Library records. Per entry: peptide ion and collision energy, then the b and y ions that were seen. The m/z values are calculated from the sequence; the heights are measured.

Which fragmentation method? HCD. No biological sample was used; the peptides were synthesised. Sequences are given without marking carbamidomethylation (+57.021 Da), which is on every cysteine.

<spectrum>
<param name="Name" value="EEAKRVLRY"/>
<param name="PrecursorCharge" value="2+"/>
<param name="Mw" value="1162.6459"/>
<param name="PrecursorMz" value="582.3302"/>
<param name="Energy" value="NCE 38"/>
<mz_values>182.081 259.092 338.182 451.266 453.288 491.793 517.809 550.335 614.326 826.478</mz_values>
<intensity_values>38 20 11 17 94 100 45 41 12 21</intensity_values>
<ann>"y1" "b2" "y2" "y3" "y7(2+)" "b8(2+)" "y8(2+)" "y4" "b5" "b7"</ann>
</spectrum>

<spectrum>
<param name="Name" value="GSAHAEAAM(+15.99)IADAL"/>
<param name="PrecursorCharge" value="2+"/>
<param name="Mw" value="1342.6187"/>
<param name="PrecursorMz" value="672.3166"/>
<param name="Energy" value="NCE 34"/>
<mz_values>132.102 203.139 318.166 348.159 353.157 389.203 421.677 424.194 478.219 513.737 553.237 571.251 624.274 695.311 842.346 955.430 1026.467 1141.494 1212.531</mz_values>
<intensity_values>16 24 3 12 7 1 78 13 12 3 17 2 23 65 100 11 4 6 2</intensity_values>
<ann>"y1" "y2" "y3" "b8(2+)" "b4" "y4" "b9(2+)" "b5" "b10(2+)" "b11(2+)" "b6" "b12(2+)" "b7" "b8" "b9" "b10" "b11" "b12" "b13"</ann>
</spectrum>

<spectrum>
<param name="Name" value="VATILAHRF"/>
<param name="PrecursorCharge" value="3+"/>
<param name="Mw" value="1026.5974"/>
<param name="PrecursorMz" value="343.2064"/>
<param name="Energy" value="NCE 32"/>
<mz_values>166.086 171.113 230.127 265.645 322.187 459.246 530.283 643.367 756.452 857.499</mz_values>
<intensity_values>4 7 6 5 24 26 74 100 18 2</intensity_values>
<ann>"y1" "b2" "y3(2+)" "y4(2+)" "y2" "y3" "y4" "y5" "y6" "y7"</ann>
</spectrum>

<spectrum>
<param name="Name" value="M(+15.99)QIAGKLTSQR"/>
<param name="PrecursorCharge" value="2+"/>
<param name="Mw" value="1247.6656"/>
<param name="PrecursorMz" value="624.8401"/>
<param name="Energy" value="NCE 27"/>
<mz_values>175.119 276.101 303.178 389.185 390.210 430.751 460.222 487.293 491.257 517.244 551.322 604.341 645.339 732.436 758.423 789.458 859.471 860.495 973.579 1074.561 1101.637</mz_values>
<intensity_values>8 58 1 54 10 2 17 16 19 3 6 32 5 9 8 61 4 100 44 1 4</intensity_values>
<ann>"y1" "b2" "y2" "b3" "y3" "y8(2+)" "b4" "y9(2+)" "y4" "b5" "y10(2+)" "y5" "b6" "y6" "b7" "y7" "b8" "y8" "y9" "b10" "y10"</ann>
</spectrum>

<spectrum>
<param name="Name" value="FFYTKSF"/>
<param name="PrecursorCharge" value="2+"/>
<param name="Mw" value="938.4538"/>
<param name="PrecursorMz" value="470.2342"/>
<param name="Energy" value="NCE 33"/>
<mz_values>166.086 253.118 295.144 381.213 387.695 396.700 482.261 559.255 645.324 774.382 792.393</mz_values>
<intensity_values>27 15 33 100 2 3 63 1 81 6 22</intensity_values>
<ann>"y1" "y2" "b2" "y3" "b6(2+)" "y6(2+)" "y4" "b4" "y5" "b6" "y6"</ann>
</spectrum>

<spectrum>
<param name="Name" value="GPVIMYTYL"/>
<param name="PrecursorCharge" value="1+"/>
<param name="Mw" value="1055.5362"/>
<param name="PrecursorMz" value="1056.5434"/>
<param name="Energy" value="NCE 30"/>
<mz_values>155.081 254.150 295.165 367.234 396.213 498.274 661.338 762.385</mz_values>
<intensity_values>29 100 29 50 11 24 23 10</intensity_values>
<ann>"b2" "b3" "y2" "b4" "y3" "b5" "b6" "b7"</ann>
</spectrum>